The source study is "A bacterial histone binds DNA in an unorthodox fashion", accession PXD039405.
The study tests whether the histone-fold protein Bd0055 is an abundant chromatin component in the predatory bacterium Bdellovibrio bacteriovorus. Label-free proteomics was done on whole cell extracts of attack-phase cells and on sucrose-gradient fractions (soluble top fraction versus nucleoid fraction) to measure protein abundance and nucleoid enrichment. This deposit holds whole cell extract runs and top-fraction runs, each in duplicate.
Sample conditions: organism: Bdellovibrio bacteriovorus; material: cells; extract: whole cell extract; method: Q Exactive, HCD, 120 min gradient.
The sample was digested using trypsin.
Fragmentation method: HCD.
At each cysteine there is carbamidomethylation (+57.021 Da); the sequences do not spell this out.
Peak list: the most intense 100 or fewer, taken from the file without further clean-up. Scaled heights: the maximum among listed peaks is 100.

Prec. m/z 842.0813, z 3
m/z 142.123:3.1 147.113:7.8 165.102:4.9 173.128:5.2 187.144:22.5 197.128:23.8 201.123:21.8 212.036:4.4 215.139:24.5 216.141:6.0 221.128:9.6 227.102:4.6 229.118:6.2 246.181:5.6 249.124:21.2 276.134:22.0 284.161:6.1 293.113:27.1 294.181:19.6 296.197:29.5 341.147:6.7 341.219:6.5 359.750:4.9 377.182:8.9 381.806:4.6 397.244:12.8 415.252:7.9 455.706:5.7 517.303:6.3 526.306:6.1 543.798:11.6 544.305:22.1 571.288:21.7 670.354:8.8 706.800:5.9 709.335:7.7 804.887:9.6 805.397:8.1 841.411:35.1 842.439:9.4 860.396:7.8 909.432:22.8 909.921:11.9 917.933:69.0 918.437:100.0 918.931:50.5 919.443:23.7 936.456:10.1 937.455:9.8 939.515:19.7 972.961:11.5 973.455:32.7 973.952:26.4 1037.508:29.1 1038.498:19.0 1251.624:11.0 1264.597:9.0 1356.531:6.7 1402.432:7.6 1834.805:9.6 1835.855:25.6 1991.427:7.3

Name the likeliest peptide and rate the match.
LTVTFQPENGGETITHEVYNFK - confident

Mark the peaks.
918.437 (y7-18), 917.933 (y16^2), 973.455 (y17-17^2), 296.197 (b3-18), 1037.508 (y8), 973.952 (y17-17^2 iso1), 215.139 (b2), 197.128 (b2-18), 919.443 (y7-18 iso1), 909.432 (y16-17^2), 187.144 (a2), 544.305 (b5-18), 276.134 (FQ internal), 201.123 (TV internal), 571.288 (y4), 249.124 (TF internal), 294.181 (y2), 397.244 (b4-18), 972.961 (y17-18^2), 1251.624 (y10), 936.456 (y7), 937.455 (y7 iso1), 221.128 (TF-28 internal), 804.887 (y14^2), 377.182 (TFQ internal), 670.354 (y5), 415.252 (b4), 860.396 (y15-18^2), 147.113 (y1), 341.147 (PEN internal), 229.118 (EV internal), 216.141 (b2 iso1), 173.128 (TV-28 internal), 227.102 (PE internal)

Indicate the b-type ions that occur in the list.
b2 and b4.

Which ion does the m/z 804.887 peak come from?
m/z 804.887 = y14^2; the last 14 residues (NGGETITHEVYNFK), charge 2+.

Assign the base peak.
The signal at m/z 918.437 corresponds to y7-18, namely the last 7 residues (HEVYNFK), charge 1+ after loss of water.